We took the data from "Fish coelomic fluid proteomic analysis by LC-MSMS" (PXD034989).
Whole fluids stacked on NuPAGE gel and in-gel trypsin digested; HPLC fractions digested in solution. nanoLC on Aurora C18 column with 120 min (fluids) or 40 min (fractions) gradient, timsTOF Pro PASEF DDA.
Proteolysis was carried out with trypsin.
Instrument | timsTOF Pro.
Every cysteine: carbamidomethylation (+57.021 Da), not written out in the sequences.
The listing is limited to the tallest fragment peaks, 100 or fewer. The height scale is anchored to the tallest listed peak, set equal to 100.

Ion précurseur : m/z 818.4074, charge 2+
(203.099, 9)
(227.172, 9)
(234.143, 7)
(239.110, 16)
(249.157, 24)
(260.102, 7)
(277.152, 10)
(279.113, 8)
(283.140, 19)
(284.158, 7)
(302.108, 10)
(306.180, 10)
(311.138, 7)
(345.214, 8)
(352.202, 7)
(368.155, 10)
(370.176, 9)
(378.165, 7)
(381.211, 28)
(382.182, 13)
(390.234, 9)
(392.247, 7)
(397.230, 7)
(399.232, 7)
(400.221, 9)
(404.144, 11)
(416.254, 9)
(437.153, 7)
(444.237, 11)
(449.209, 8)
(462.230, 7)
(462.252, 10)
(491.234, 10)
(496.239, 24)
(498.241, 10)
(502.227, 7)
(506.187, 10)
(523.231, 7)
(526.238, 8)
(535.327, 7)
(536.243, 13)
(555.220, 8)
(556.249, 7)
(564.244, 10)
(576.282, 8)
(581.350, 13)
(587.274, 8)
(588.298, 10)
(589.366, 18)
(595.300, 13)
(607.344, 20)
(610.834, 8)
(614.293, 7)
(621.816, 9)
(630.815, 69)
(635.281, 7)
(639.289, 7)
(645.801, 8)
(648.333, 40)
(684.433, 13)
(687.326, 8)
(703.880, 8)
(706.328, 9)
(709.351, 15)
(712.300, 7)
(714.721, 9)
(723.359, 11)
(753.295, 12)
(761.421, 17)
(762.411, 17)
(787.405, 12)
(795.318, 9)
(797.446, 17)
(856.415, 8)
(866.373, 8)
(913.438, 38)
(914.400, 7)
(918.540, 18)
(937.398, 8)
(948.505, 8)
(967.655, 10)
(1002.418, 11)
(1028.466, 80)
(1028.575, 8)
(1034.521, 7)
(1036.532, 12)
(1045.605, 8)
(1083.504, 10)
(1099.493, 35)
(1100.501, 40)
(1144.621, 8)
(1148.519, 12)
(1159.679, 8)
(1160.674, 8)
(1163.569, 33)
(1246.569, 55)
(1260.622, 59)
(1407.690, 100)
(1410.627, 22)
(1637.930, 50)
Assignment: LLYFADGFNVDFSK
Confidence: secure, 99%
PTMs: none; Formula: C79H110N16O22; Precursor mass error: +1.3 ppm; Intensity explained: 24%; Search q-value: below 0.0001
Fragment assignments: 227.172 = b2, 234.143 = y2, 381.211 = y3, 390.234 = b3, 496.239 = y4, 595.300 = y5, 709.351 = y6, 723.359 = b6, 856.415 = y7, 913.438 = y8, 1028.466 = y9, 1099.493 = y10, 1100.501 = y10 M+1, 1246.569 = y11